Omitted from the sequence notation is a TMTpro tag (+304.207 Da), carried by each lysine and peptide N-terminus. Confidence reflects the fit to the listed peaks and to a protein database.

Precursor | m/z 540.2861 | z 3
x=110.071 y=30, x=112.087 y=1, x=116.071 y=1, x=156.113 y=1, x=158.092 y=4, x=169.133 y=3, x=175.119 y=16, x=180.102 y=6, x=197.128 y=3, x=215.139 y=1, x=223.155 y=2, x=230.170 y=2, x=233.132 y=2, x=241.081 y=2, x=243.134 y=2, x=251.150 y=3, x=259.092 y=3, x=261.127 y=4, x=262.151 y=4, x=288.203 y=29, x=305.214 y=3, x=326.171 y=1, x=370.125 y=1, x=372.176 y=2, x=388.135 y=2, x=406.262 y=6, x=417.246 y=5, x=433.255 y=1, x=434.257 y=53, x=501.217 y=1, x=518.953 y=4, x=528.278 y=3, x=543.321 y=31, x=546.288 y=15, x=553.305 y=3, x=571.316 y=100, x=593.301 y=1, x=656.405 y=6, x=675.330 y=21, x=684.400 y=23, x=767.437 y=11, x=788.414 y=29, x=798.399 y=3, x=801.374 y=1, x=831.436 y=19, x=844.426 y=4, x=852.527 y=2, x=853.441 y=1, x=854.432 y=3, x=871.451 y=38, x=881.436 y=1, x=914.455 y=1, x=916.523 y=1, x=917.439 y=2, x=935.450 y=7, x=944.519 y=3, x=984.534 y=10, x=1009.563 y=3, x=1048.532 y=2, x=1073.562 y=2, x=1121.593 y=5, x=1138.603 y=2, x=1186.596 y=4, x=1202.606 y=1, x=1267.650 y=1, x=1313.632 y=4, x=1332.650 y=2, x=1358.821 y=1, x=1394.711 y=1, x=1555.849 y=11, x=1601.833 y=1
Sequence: EHLM[+15.9949]LEEELR
Posterior probability: 99%
Calculated mass: 1617.8357 Da | Mass error: +0.5 ppm | Explained intensity: 90% | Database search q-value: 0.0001 | Taxon: Mus musculus | Precursor neutral mass: 1617.836 Da | Order not fixed by the main ion series: none
Fragment ions: 175.12 = y1, 288.20 = y2, 417.25 = y3, 546.29 = y4, 675.33 = y5, 788.41 = y6, 935.45 = y7, 1048.53 = y8, 593.30 = y9++, 434.26 = b1, 571.32 = b2, 684.40 = b3, 831.44 = b4, 944.52 = b5, 1073.56 = b6, 1202.61 = b7, 158.09 = y1-NH3, 528.28 = y4-H2O, 871.45 = y7-CH4SO, 917.44 = y7-H2O, 984.53 = y8-CH4SO, 1121.59 = y9-CH4SO, 553.31 = b2-H2O, 767.44 = b4-CH4SO, 1009.56 = b6-CH4SO, 1138.60 = b7-CH4SO, 1267.65 = b8-CH4SO, 1313.63 = b8-H2O, 406.26 = a1, 543.32 = a2, 656.41 = a3, 916.52 = a5, 518.95 = precursor-CH4SO+++, 215.14 = LE-CO internal, 223.16 = HL-CO internal, 233.13 = LM[+15.9949]-CO internal, 241.08 = EE-H2O internal, 243.13 = LE internal, 251.15 = HL internal, 259.09 = EE internal, 261.13 = LM[+15.9949] internal, 370.13 = EEE-H2O internal, 372.18 = LEE internal, 388.14 = EEE internal, 501.22 = LEEE internal, 110.07 = Imm-H, 112.09 = Imm-R-NH3, 305.21 = intact tag

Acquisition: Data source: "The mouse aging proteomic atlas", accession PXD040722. The biological material was derived from Mus musculus. Sample conditions: strain: C57BL/6J; genotype: wild type; mixed in run: ages 6, 15, 24 and 30 months. The protease used was trypsin. Data were collected on Orbitrap Fusion Lumos.